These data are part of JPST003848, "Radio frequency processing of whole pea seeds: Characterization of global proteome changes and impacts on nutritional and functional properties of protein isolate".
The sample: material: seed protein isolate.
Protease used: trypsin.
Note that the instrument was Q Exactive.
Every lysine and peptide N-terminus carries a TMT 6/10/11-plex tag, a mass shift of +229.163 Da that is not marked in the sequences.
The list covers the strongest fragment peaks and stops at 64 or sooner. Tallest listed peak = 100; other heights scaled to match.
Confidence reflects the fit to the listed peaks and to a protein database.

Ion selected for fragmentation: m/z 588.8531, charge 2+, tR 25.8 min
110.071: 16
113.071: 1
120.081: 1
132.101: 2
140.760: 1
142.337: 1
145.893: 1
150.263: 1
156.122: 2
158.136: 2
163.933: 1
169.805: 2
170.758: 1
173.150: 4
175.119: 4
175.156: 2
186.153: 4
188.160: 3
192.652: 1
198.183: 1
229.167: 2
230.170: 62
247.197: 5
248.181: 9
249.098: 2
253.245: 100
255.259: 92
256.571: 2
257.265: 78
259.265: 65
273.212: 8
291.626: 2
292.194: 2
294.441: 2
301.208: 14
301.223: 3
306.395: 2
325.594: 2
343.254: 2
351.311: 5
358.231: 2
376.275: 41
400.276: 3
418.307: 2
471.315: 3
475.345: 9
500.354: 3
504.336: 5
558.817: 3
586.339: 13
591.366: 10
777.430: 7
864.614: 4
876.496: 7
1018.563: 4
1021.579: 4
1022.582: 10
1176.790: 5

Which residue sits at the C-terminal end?
The residue is lysine (K).

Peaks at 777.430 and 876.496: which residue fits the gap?
It works out to 99.066, which fits valine (V) (residue mass 99.068).

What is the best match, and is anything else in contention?
AVADSGAK - 99%

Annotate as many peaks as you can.
230.170 is cleaved tag; 273.212 is a1+; 301.208 is b1+; 376.275 is y1+; 400.276 is b2+; 471.315 is b3+; 504.336 is y3+; 586.339 is b4+; 591.366 is y4+; 777.430 is y6+; 876.496 is y7+

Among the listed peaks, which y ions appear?
y1, y3, y4, y6 and y7.

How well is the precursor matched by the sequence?
Theoretical m/z = 588.8531, thus error = +0.1 ppm.